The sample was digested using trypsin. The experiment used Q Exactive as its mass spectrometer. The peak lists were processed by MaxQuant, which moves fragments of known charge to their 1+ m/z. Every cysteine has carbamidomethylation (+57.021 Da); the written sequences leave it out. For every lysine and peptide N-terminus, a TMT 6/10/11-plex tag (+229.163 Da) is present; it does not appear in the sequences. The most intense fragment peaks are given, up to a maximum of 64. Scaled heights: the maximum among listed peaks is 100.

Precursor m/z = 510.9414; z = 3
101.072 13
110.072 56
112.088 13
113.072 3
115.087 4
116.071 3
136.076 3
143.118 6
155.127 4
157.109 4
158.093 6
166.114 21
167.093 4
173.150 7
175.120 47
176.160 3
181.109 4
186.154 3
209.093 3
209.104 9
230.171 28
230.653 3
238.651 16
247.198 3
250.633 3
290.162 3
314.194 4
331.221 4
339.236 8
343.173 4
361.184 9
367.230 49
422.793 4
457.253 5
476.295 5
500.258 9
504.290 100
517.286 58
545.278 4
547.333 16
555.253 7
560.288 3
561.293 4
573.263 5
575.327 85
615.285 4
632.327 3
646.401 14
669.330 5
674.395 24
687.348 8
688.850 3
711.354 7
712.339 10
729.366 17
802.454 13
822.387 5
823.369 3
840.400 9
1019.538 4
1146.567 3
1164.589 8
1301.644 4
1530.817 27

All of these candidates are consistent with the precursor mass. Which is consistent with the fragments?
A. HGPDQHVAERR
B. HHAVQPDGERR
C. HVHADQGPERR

Option B.

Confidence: high, 99%
Marked peaks: imm(Q) at 101.07, imm(H) at 110.07, imm(R-NH3) at 112.09, y1-H2O at 157.11, y1-NH3 at 158.09, y2 2+ at 166.11, y1 at 175.12, internal HA-CO at 181.11, internal HA at 209.10, tag ion at 230.17, y4-NH3 2+ at 250.63, y2-NH3 at 314.19, y2 at 331.22, a1 at 339.24, internal GER at 343.17, b1 at 367.23, a2 at 476.30, y4-NH3 at 500.26, b2 at 504.29, y4 at 517.29, a3 at 547.33, internal PDGER at 555.25, b3 at 575.33, y5-NH3 at 615.29, a4 at 646.40, b4 at 674.40, y6-H2O at 711.35, y6-NH3 at 712.34, y6 at 729.37, b5 at 802.45, y7-NH3 at 840.40, y10 at 1164.59, precursor at 1530.82